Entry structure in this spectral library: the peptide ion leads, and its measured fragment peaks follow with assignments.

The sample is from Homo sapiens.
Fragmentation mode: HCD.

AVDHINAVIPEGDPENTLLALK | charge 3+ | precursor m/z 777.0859
BEGIN PEAKS
102.055; 826 E immonium
110.072; 1722 H immonium
120.081; 2734
129.103; 1875 y1-H2O
130.087; 1481 y1-NH3
136.076; 1743
143.118; 720 a2
147.113; 3203 y1
159.092; 557
173.129; 660
183.150; 1083 int. IP-CO
185.165; 1169
199.108; 2549 int. PE-CO
199.181; 570
201.123; 852
211.144; 611 int. IP
227.103; 3450 int. PE
244.167; 494
260.197; 1179 y2
284.125; 1433 int. PEG
331.234; 1101 y3
341.146; 671 int. PEN
395.205; 556 a4
396.723; 876
399.151; 6313 int. PEGD
423.199; 1239 b4
444.319; 720 y4
499.798; 2952 y9 2+
508.288; 777 a5
536.285; 2012 b5
650.326; 2202 b6
668.362; 594 int. PENTLL
693.365; 605 a7
698.871; 6401 y13 2+
704.352; 534
721.364; 6719 b7
739.412; 647
752.656; 529
752.918; 756
753.155; 707
753.404; 734 y21 3+
755.912; 537
772.495; 944 y7
792.434; 1114 a8
803.408; 557 b8-NH3
820.432; 10000 b8
834.452; 630
838.432; 784
884.483; 556
905.500; 539
915.969; 1058
916.474; 1306
933.516; 6001 b9
951.508; 771
958.516; 1062
972.517; 1122
998.590; 6138 y9
1066.510; 538
1113.591; 489
1137.532; 499
1170.640; 2046 y11
1172.622; 508
1299.678; 851 y12
1396.734; 3232 y13
END PEAKS
Match confidence: almost certain, 99%

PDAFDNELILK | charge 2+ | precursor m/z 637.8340
BEGIN PEAKS
120.081; 2539 F immonium
129.102; 10000 y1-H2O
130.086; 1177 y1-NH3
136.075; 912
141.102; 1592
147.112; 2068 y1
169.097; 1538
171.112; 297
175.118; 406
183.149; 438
185.091; 2086 a2
191.117; 361
199.107; 358
211.143; 259
213.086; 4443 b2
228.170; 554
242.185; 270 y2-H2O
244.092; 279 int. NE
248.160; 337
249.122; 362
259.090; 297
260.196; 1854 y2
273.028; 281
277.117; 428
284.123; 2607 b3
316.164; 703
327.202; 620
345.212; 1687
357.174; 432 int. NEL
359.118; 515 int. DNE
359.202; 624
373.280; 914 y3
385.184; 568
403.197; 627 a4
406.160; 392
431.192; 412 b4
445.206; 608
455.178; 268
460.252; 383
470.259; 271 int. NELI
472.201; 640 int. DNEL
473.307; 1024
486.363; 679 y4
546.215; 821 b5
574.248; 549
585.283; 370
615.403; 336 y5
619.274; 568
690.301; 360
721.323; 296
729.449; 1052 y6
732.352; 272
772.273; 404 b7-NH3
789.302; 811 b7
803.392; 267
844.475; 1874 y7
883.476; 410
885.350; 556
901.395; 283
902.388; 819 b8
991.541; 1753 y8
1015.464; 378 b9
1062.580; 2375 y9
1177.608; 2316 y10
END PEAKS
Match confidence: almost certain, 99%